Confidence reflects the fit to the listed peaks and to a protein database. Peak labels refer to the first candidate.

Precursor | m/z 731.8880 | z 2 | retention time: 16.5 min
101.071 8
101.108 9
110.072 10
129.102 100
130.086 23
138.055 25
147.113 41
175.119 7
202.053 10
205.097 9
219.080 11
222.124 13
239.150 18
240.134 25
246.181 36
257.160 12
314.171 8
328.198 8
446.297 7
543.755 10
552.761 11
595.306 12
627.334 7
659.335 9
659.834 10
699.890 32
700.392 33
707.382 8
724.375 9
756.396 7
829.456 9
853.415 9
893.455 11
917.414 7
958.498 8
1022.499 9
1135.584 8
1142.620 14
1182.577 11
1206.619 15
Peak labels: 101.071: Imm-Q | 101.108: a1 | 110.072: Imm-H | 129.102: y1-H2O | 130.086: y1-NH3 | 147.113: y1 | 239.150: b2-H2O | 240.134: b2-NH3 | 246.181: y2 | 257.160: b2 | 314.171: int ALE | 328.198: b3 | 446.297: y4 | 543.755: b9-H2O++ | 552.761: b9++ | 595.306: y10-NH3++ | 659.335: y11-NH3++ | 659.834: y11-NH3++ isotope | 699.890: prec-CH4SO++ | 700.392: prec-CH4SO++ isotope | 707.382: b6 | 756.396: y6 | 829.456: y7-CH4SO | 853.415: b7-NH3 | 893.455: y7 | 958.498: y8-CH4SO | 1022.499: y8 | 1135.584: y9 | 1142.620: y10-CH4SO | 1206.619: y10
Call: KQALEHYM(ox)SIVK (very strong)
PTMs: oxidation on M8; Chemical formula: C65H107N17O19S; Monoisotopic mass: 1461.7650 Da

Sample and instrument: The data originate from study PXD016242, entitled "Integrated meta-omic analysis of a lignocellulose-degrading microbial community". Sample conditions: organism: SEM1b microbial consortium (Ruminiclostridium thermocellum, Coprothermobacter proteolyticus, Methanothermobacter thermautotrophicus and others); material: cells from culture; medium: spruce cellulose medium; time: 23 h. Proteins were cut into peptides with trypsin. MS instrument: Q Exactive | fragmentation: HCD.